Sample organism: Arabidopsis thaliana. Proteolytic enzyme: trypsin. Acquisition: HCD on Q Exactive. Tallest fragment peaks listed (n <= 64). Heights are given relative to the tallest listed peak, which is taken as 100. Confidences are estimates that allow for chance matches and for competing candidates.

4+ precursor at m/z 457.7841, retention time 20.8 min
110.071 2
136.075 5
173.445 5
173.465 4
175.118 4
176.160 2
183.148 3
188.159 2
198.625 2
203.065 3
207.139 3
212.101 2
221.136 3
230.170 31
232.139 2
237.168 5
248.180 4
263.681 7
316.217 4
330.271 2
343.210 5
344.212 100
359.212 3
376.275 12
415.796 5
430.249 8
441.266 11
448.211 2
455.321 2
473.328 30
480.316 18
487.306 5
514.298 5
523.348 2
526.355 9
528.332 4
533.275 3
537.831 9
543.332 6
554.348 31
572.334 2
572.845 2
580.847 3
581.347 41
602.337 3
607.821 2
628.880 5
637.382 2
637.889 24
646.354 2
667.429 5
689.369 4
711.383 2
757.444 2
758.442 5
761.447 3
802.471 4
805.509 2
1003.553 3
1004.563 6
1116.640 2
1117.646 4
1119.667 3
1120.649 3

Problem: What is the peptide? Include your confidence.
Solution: [+229.1629]-NPLLSDEK[+229.1629]PK[+229.1629] [0.99]

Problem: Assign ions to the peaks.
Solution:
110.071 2 unassigned
136.075 5 unassigned
173.445 5 unassigned
173.465 4 unassigned
175.118 4 unassigned
176.160 2 unassigned
183.148 3 unassigned
188.159 2 unassigned
198.625 2 unassigned
203.065 3 int SD
207.139 3 unassigned
212.101 2 unassigned
221.136 3 unassigned
230.170 31 tag ion
232.139 2 unassigned
237.168 5 y2++
248.180 4 unassigned
263.681 7 unassigned
316.217 4 a1+
330.271 2 unassigned
343.210 5 unassigned
344.212 100 b1+
359.212 3 unassigned
376.275 12 y1+
415.796 5 y3++
430.249 8 unassigned
441.266 11 b2+
448.211 2 unassigned
455.321 2 y2-H2O+
473.328 30 y2+
480.316 18 y4++
487.306 5 int EK[+229.1629]
514.298 5 unassigned
523.348 2 unassigned
526.355 9 a3+
528.332 4 unassigned
533.275 3 unassigned
537.831 9 y5++
543.332 6 unassigned
554.348 31 b3+
572.334 2 unassigned
572.845 2 unassigned
580.847 3 unassigned
581.347 41 y6++
602.337 3 int DEK[+229.1629]
607.821 2 unassigned
628.880 5 y7-H2O++
637.382 2 unassigned
637.889 24 y7++
646.354 2 unassigned
667.429 5 b4+
689.369 4 int SDEK[+229.1629]
711.383 2 unassigned
757.444 2 unassigned
758.442 5 unassigned
761.447 3 unassigned
802.471 4 unassigned
805.509 2 unassigned
1003.553 3 unassigned
1004.563 6 unassigned
1116.640 2 unassigned
1117.646 4 unassigned
1119.667 3 unassigned
1120.649 3 unassigned

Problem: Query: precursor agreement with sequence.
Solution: The error is -0.1 ppm, given a calculated m/z of 457.7841.

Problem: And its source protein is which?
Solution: Ankyrin repeat domain-containing protein 2A (AKR2A, Q9SAR5), residues 8 to 17; number of other genes with the same peptide: 2.

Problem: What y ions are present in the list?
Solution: y1, y2, y3, y4, y5, y6 and y7.